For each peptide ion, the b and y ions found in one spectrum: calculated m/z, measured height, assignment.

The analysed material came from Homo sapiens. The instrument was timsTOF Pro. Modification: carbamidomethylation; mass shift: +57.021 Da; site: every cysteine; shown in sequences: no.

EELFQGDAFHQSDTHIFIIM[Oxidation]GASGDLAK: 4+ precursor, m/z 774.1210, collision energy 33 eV
372.177 100 [b3]; 331.234 41 [y3]; 718.373 37 [y8]; 928.416 36 [b16++]; 590.314 34 [y6]; 489.750 32 [y10++]; 744.898 31 [y14++]; 546.292 30 [y11++]; 446.261 29 [y4]; 795.421 26 [y15++];
896.451 26 [y17++]; 259.092 20 [b2]; 865.408 19 [y9]; 978.492 19 [y10]; 1174.516 10 [b10]; 676.368 9 [y13++]

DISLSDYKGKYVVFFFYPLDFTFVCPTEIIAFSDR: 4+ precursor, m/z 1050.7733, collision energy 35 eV
654.816 100 [y11++]; 708.367 82 [y6]; 595.283 82 [y5]; 574.801 75 [y10++]; 1308.625 65 [y11]; 1397.196 63 [b23++]; 377.178 62 [y3]; 316.150 56 [b3]; 524.246 52 [y4]; 1051.542 46 [y9];
1148.595 46 [y10]; 490.240 22 [b9++]; 821.452 11 [y7]

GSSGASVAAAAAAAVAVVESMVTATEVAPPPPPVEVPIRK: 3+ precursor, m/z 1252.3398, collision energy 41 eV
546.252 100 [b7]; 759.363 65 [b10]; 1213.617 61 [b16]; 972.474 60 [b13]; 688.326 57 [b9]; 1142.580 57 [b15]; 617.289 54 [b8]; 1427.791 52 [y28++]; 830.400 48 [b11]; 1356.754 46 [y26++];
1043.512 41 [b14]; 901.437 28 [b12]; 1463.310 18 [y29++]

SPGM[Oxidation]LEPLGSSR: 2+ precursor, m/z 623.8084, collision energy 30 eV
616.341 100 [y6]; 858.468 69 [y8]; 745.384 44 [y7]; 1062.525 35 [y10]; 1005.503 29 [y9]

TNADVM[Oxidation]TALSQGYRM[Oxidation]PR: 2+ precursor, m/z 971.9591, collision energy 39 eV
287.135 100 [b3]; 820.351 98 [b8]; 272.172 79 [y2]; 216.098 74 [b2]; 402.162 63 [b4]; 501.230 59 [b5]; 1442.688 37 [y12]; 923.452 17 [y7]

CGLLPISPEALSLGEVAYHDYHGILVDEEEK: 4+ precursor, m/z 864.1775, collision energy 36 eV
1023.476 100 [y17++]; 218.059 79 [b2]; 1051.987 79 [y18++]; 909.421 77 [y15++]; 748.336 67 [y6]; 331.143 65 [b3]; 444.228 65 [b4]; 649.268 60 [y5]; 792.370 60 [y13++]; 967.492 60 [b9];
1152.045 60 [y20++]; 741.396 58 [b7]; 861.420 58 [y7]; 666.328 55 [y11++]; 1031.526 54 [y9]; 958.955 52 [y16++]; 654.364 50 [b6]; 1208.587 50 [y21++]; 1151.613 41 [b11]; 1331.648 41 [y11];
1038.529 39 [b10]

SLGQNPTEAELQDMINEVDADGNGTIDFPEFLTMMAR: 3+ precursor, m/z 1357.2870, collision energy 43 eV
1050.972 100 [y19++]; 609.285 77 [y5]; 957.940 66 [y17++]; 827.389 52 [b8]; 1140.553 52 [b11]; 722.369 48 [y6]; 898.427 45 [b9]